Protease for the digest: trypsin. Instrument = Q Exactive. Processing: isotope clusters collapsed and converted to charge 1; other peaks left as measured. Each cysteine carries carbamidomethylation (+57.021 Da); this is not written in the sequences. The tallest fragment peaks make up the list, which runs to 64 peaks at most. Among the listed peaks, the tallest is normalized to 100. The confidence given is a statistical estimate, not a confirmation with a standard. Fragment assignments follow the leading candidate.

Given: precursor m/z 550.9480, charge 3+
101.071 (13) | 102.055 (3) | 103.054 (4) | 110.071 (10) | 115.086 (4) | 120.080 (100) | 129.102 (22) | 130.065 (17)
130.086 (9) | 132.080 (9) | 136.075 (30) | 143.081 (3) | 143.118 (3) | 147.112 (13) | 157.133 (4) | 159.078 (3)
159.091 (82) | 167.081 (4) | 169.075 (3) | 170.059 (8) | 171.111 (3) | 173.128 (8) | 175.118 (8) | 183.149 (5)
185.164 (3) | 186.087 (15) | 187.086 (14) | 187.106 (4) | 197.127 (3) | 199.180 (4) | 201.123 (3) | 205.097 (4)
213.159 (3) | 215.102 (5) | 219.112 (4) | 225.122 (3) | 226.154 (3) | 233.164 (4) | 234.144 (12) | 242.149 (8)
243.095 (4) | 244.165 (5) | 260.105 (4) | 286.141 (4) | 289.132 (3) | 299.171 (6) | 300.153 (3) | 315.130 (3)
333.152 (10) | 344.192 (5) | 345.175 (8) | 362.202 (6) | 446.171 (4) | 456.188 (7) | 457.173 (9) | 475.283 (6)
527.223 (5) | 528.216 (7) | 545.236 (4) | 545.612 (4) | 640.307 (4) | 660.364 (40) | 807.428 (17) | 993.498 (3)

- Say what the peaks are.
  147.112 y1+, 234.144 y2+, 362.202 y3+, 475.283 y4+, 660.364 y6+, 807.428 y7+, 260.105 b2+, 545.236 b5+, 129.102 y1-H2O+, 130.086 y1-NH3+, 344.192 y3-H2O+, 345.175 y3-NH3+, 456.188 b4-H2O+, 457.173 b4-NH3+, 527.223 b5-H2O+, 640.307 b6-H2O+, 101.071 a1+, 186.087 internal GQ, 187.106 internal VD-CO, 205.097 internal FG, 215.102 internal VD, 242.149 internal QL, 286.141 internal VDA, 299.171 internal GQL, 300.153 internal DAI, 333.152 internal FGQ, 120.080 imm. F, 159.091 imm. W

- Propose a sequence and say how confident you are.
  QMVDAIWFGQLQSK
Certainty: firm

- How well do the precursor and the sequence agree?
  The calculated value is m/z 550.9485, and the resulting error is -0.8 ppm.

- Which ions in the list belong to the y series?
  y1, y2, y3, y4, y6 and y7.